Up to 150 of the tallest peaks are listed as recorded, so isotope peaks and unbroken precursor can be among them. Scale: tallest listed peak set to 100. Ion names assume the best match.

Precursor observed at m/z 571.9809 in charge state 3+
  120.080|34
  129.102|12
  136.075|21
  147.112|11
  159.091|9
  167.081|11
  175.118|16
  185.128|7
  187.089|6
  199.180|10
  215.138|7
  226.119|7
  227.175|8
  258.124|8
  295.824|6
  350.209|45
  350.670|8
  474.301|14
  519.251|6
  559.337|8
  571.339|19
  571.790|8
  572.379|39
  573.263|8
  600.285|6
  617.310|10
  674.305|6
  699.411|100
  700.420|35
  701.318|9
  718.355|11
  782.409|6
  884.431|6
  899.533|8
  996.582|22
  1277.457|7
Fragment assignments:
y1 +R 175.118
y4 +SVL 474.301
y6 +PQ 699.411
y6^2 350.209
y8 +SI 899.533
y9 +P 996.582
b5 617.310
b6 +T 718.355
b5-NH3 600.285
b6-NH3 701.318
b8-H2O 884.431
internal PQ 226.119
immonium F 120.080
y6+i 700.420
Sequence: QQVNFTPSIPQSVLR
P(correct): 0.90
Chemical formula: C76H124N22O23
Precursor error: -0.1 ppm
Backbone bonds with an ion: 6 of 14
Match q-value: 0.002
Species: Caenorhabditis elegans
Precursor neutral mass: 1712.921 Da

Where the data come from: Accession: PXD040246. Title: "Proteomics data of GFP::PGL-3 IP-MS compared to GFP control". The sample comes from Caenorhabditis elegans. The sample: material: embryos; treatment: heat stress (26 °C); extract: GFP-Trap immunoprecipitation. The protein sample was treated with trypsin for digestion. Spectra were acquired by HCD fragmentation; the instrument was Orbitrap Exploris 480.